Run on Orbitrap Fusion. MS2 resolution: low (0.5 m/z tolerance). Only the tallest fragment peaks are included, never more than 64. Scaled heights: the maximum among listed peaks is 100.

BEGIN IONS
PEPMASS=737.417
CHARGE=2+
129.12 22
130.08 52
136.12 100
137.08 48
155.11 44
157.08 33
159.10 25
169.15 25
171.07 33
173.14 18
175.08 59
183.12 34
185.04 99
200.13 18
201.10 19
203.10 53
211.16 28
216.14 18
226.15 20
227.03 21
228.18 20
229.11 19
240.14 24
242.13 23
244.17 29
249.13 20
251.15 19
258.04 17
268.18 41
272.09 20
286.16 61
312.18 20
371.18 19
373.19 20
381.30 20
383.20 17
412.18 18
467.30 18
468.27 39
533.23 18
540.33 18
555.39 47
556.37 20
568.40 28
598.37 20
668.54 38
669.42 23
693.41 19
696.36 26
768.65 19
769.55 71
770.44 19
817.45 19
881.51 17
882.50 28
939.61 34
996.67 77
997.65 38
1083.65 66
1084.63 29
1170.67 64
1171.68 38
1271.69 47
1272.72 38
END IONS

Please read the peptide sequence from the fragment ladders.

Charge 2+ and m/z 737.417 put the neutral mass of the precursor at 1472.819 Da.

We read the y series from the C-terminus, starting from water plus a proton (19.018):
y? 155.11: +136.09 = an unassigned stretch
y? 268.18: +113.07 = L/I
y? 381.30: +113.12 = L/I
y? 468.27: +86.97 = S
y? 555.39: +87.12 = S
y? 668.54: +113.15 = L/I
y? 769.55: +101.01 = T
y? 882.50: +112.95 = L/I
y? 939.61: +57.11 = G
y? 996.67: +57.06 = G
y? 1083.65: +86.98 = S
y? 1170.67: +87.02 = S
y? 1271.69: +101.02 = T
Spacing between the final y ion and MH+: 202.14 = maybe A + M, or D + S, or T + T; order not shown

Sequence with mass gaps: [202.14 Da]TSSGGLTLSSLL[136.09 Da]. L stands for leucine or isoleucine, which have the same mass.

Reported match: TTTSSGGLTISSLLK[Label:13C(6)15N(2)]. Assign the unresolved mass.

202.14 = TT (calculated 202.095)
136.09 = K[Label:13C(6)15N(2)] (calculated 136.109)
Calculated mass 1472.818 Da; observed 1472.819 Da.

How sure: confident
Matched peaks:
  155.11 y1
  175.08 a2
  185.04 b2-H2O
  203.10 b2
  251.15 y2-NH3
  268.18 y2
  286.16 b3-H2O
  373.19 b4-H2O
  381.30 y3
  468.27 y4
  555.39 y5
  556.37 y5 iso1
  668.54 y6
  769.55 y7
  770.44 y7 iso1
  882.50 y8
  939.61 y9
  996.67 y10
  997.65 y10 iso1
  1083.65 y11
  1084.63 y11 iso1
  1170.67 y12
  1171.68 y12 iso1
  1271.69 y13
  1272.72 y13 iso1